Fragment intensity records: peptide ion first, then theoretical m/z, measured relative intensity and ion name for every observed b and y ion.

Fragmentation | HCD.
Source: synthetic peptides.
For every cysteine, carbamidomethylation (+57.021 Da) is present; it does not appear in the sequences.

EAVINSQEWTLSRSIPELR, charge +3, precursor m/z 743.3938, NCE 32
175.12 8 y_1
201.09 38 b_2
288.20 24 y_2
300.16 26 b_3
413.24 3 b_4
479.28 2 y_8++
514.30 9 y_4
535.82 2 y_9++
586.34 7 y_10++
679.38 13 y_11++
714.41 3 y_6
743.90 24 y_12++
807.93 15 y_13++
851.45 49 y_14++
908.47 100 y_15++
965.01 64 y_16++
970.99 4 b_17++
1014.55 11 y_17++

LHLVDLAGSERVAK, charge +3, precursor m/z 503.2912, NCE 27
147.11 8 y_1
218.15 2 y_2
237.16 1 y_4++
251.15 56 b_2
345.20 2 y_6++
346.21 1 b_6++
364.23 15 b_3
373.71 10 y_7++
381.73 1 b_7++
409.23 7 y_8++
463.30 2 b_4
465.77 17 y_9++
473.32 2 y_4
523.29 13 y_10++
572.82 29 y_11++
578.33 16 b_5
596.33 2 b_11++
602.36 3 y_5
629.36 100 y_12++
645.86 4 b_12++
681.38 7 b_13++
689.39 6 y_6
691.41 15 b_6
697.89 8 y_13++
746.42 28 y_7
762.45 2 b_7
817.45 12 y_8
819.47 1 b_8
930.54 2 y_9
1045.56 5 y_10

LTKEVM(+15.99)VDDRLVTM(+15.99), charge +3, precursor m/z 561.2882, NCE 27
166.05 79 y_1
215.14 17 b_2
267.10 100 y_2
343.23 5 b_3
359.69 19 b_6++
366.17 5 y_3
466.74 5 b_8++
472.28 5 b_4
479.25 2 y_4
571.34 12 b_5
602.31 17 b_10++
658.85 71 b_11++
708.38 83 b_12++
718.38 19 b_6
734.36 31 y_12++
750.38 38 y_6
758.91 43 b_13++
784.89 33 y_13++
865.41 24 y_7
932.48 5 b_8
964.48 14 y_8